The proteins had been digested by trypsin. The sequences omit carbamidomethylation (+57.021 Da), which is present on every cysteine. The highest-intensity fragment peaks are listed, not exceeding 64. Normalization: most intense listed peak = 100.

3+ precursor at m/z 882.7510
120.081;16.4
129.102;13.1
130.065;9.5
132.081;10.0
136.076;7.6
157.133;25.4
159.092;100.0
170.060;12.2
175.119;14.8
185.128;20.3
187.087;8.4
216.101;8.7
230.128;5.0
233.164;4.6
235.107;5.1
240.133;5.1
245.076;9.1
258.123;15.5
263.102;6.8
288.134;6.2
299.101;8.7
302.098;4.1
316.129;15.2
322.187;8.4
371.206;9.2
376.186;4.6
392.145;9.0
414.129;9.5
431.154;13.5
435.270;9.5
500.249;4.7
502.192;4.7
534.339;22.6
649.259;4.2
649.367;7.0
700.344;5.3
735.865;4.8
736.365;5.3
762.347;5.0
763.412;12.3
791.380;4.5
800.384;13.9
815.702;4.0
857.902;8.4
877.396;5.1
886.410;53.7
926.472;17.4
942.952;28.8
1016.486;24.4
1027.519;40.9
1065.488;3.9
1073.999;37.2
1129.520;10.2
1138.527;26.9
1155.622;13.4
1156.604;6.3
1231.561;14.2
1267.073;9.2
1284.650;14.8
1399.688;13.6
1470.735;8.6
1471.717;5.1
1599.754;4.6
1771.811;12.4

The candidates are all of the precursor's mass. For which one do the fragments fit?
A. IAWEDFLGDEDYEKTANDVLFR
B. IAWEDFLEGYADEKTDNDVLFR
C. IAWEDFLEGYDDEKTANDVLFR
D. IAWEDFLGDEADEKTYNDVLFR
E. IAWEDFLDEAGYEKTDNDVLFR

Select D (IAWEDFLGDEADEKTYNDVLFR). Matched b and y ions: 23 for A, 18 for B, 18 for C, 29 for D and 20 for E.

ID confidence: 99%
Peaks accounted for: 120.081 is imm(F) | 136.076 is imm(Y) | 157.133 is a2 | 159.092 is imm(W) | 175.119 is y1 | 185.128 is b2 | 230.128 is int AW-CO | 235.107 is int DF-CO | 245.076 is int ED | 258.123 is int AW | 263.102 is int DF | 288.134 is int WE-CO | 302.098 is int GDE | 316.129 is int WE | 322.187 is y2 | 371.206 is b3 | 376.186 is int DFL | 392.145 is int EDF | 431.154 is int WED | 435.270 is y3 | 500.249 is b4 | 502.192 is int AWED | 534.339 is y4 | 649.367 is y5 | 700.344 is y11++ | 735.865 is y12++ | 736.365 is y12++ iso1 | 762.347 is b6 | 763.412 is y6 | 791.380 is y13-H2O++ | 800.384 is y13++ | 857.902 is y14++ | 877.396 is y15-H2O++ | 886.410 is y15++ | 926.472 is y7 | 942.952 is y16++ | 1016.486 is y17++ | 1027.519 is y8 | 1065.488 is y18-NH3++ | 1073.999 is y18++ | 1129.520 is y19-H2O++ | 1138.527 is y19++ | 1155.622 is y9 | 1231.561 is y20++ | 1267.073 is y21++ | 1284.650 is y10 | 1399.688 is y11 | 1470.735 is y12 | 1599.754 is y13 | 1771.811 is y15